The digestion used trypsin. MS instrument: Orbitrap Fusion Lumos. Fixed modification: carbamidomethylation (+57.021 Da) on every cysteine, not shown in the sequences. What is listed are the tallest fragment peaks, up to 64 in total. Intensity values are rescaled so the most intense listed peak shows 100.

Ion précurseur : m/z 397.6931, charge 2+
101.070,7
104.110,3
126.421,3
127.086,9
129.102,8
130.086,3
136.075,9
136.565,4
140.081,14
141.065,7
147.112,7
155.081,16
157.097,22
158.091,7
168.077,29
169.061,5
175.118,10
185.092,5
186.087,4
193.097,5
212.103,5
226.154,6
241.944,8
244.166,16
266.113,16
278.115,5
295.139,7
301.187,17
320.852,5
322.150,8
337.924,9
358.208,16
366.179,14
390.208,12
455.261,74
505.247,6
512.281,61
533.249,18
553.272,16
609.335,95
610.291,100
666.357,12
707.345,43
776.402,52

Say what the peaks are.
{"y1 +R": 175.118, "y3 +QS": 390.208, "y4 +Y": 553.272, "y5 +G": 610.291, "y6 +P": 707.345, "b2 +SP": 185.092, "y1-NH3": 158.091, "a2": 157.097, "imm Q": 101.070, "imm Y": 136.075}

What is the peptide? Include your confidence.
SPGYQSR, probability 95%

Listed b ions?
b2.

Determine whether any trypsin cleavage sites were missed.
None present.